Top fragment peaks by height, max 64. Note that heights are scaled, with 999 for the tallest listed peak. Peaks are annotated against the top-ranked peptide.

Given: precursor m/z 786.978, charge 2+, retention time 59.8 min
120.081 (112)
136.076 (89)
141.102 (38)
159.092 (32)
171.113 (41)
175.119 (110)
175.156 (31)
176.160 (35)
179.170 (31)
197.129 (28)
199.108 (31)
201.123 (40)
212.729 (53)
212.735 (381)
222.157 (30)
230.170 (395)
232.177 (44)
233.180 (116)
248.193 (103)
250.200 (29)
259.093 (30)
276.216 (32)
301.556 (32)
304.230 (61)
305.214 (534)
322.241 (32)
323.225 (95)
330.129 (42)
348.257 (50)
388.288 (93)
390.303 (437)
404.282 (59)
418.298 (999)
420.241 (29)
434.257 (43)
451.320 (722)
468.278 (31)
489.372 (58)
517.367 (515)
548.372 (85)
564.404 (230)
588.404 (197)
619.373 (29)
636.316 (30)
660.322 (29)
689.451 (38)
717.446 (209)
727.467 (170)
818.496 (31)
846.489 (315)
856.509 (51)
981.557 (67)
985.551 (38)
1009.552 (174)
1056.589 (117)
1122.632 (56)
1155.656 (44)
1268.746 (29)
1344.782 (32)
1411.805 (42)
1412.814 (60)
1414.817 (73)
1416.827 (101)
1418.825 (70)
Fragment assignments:
* 136.076 = immonium Y
* 171.113 = int VA
* 259.093 = int EE
* 305.214 = intact tag
* 330.129 = int AEE
* 390.303 = a1
* 418.298 = b1
* 420.241 = y4-NH3++
* 451.320 = y1
* 489.372 = a2
* 517.367 = b2
* 564.404 = y2
* 588.404 = b3
* 689.451 = a4
* 717.446 = b4
* 727.467 = y3
* 818.496 = a5
* 846.489 = b5
* 856.509 = y4
* 981.557 = a6
* 985.551 = y5
* 1009.552 = b6
* 1056.589 = y6
* 1122.632 = b7
* 1155.656 = y7
Interpretation: (tmtpro)-LVAEEYLK(tmtpro)
Est. probability: 0.99
PTMs: a TMTpro tag on the N-terminus and a TMTpro tag on K8 | Elemental formula: C61[13C]14H123N11[15N]4O20 | Bonds covered: 7 of 7 | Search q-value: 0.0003 | Neutral mass: 1571.941 Da

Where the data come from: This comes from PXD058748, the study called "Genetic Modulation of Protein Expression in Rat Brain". The sample was taken from Rattus norvegicus. Sample details: material: whole brain. Proteins were proteolysed with trypsin. Note that the data were acquired on Orbitrap Fusion with HCD fragmentation.